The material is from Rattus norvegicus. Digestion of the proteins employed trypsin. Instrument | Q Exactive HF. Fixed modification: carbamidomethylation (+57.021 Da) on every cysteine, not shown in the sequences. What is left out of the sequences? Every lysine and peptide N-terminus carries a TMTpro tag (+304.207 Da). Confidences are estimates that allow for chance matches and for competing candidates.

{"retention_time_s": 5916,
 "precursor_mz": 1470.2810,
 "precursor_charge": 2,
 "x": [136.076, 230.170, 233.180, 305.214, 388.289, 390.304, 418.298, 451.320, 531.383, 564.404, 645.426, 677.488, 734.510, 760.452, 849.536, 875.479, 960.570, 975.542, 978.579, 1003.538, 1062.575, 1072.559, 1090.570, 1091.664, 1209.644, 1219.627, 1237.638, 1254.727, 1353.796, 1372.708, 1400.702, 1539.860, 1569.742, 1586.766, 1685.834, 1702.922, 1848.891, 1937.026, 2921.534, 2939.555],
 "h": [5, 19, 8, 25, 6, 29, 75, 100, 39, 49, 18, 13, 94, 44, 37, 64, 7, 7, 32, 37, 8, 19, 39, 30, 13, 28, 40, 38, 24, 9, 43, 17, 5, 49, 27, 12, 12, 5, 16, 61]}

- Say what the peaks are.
  451.320 y1 +K | 564.404 y2 +I | 677.488 y3 +L | 734.510 y4 +G | 849.536 y5 +D | 978.579 y6 +E | 1091.664 y7 +L | 1254.727 y8 +Y | 1353.796 y9 +V | 1539.860 y11 +AD | 1702.922 y12 +Y | 1937.026 y14 +SF | 418.298 b1 +I | 531.383 b2 +I | 645.426 b3 +N | 760.452 b4 +D | 875.479 b5 +D | 1003.538 b6 +Q | 1090.570 b7 +S | 1237.638 b8 +F | 1400.702 b9 +Y | 1586.766 b11 +AD | 1685.834 b12 +V | 1848.891 b13 +Y | 960.570 y6-18 | 1072.559 b7-18 | 1219.627 b8-18 | 1569.742 b11-17 | 390.304 a1 | 975.542 a6 | 1062.575 a7 | 1209.644 a8 | 1372.708 a9 | 2939.555 parent | 136.076 Y immonium | 305.214 cleaved tag

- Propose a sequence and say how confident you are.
  IINDDQSFYADVYLEDGLIK
Est. probability: 99%
Runners-up: none close

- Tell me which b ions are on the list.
  b1, b2, b3, b4, b5, b6, b7, b8, b9, b11, b12 and b13.